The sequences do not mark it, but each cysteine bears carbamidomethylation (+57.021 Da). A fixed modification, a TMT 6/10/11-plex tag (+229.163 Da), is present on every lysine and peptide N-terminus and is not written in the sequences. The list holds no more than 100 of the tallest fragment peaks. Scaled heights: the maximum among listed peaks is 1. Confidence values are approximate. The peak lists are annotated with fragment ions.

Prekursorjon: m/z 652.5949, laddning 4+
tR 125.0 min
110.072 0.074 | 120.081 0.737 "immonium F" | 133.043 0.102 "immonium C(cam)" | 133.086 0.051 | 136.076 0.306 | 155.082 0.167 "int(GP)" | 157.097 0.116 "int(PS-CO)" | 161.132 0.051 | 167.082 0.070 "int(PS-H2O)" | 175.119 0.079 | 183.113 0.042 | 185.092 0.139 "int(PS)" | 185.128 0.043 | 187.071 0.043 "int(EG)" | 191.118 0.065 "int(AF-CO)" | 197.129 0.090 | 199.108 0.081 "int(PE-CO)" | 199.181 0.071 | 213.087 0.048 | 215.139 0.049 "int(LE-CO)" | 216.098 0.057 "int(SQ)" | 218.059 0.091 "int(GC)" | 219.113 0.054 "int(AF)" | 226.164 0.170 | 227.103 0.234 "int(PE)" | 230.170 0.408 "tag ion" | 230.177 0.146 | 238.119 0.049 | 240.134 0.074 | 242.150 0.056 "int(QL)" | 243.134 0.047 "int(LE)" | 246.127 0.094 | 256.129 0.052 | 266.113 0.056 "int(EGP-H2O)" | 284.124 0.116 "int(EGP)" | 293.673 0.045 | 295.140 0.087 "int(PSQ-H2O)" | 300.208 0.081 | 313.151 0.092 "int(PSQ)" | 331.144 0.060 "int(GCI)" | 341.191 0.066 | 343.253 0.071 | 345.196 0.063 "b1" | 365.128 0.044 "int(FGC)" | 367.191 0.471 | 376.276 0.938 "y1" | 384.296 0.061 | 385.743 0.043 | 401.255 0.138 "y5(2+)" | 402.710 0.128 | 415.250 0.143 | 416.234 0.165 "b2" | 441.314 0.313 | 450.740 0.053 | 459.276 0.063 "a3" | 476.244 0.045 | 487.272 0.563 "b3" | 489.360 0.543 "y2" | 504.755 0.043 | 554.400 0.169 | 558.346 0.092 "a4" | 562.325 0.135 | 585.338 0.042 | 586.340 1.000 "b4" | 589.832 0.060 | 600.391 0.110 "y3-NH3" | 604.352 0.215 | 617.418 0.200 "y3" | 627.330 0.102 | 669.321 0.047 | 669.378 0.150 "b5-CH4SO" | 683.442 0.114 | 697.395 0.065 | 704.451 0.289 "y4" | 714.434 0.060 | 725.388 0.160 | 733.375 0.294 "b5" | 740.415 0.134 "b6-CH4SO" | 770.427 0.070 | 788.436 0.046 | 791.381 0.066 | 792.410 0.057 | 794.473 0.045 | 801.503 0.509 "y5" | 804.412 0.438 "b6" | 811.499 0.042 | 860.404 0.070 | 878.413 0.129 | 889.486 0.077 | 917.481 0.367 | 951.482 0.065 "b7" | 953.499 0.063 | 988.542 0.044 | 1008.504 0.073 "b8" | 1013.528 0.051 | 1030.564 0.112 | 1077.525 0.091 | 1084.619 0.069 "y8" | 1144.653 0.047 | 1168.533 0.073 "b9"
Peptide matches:
#1 DAAVM[Oxidation]AFGCILEGPEPSQLK: 0.99
PTMs: oxidation on M5; Calculated monoisotopic mass: 2606.3490 Da; Intensity explained: 62%; Cleavages seen: 15 of 19; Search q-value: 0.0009; Protein's organism: Homo sapiens; Precursor neutral mass: 2606.350 Da; Order not fixed by the main ion series: I10-E12, G13-E15

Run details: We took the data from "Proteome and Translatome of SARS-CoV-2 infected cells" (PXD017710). Sample organism: Homo sapiens. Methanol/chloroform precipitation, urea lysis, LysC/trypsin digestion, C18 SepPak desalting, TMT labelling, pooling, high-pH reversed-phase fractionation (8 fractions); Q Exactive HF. Conditions of this sample: run type: fraction series; material: cells; fraction: 5. Protease: trypsin. Precursors were fragmented using HCD; instrument: Q Exactive HF.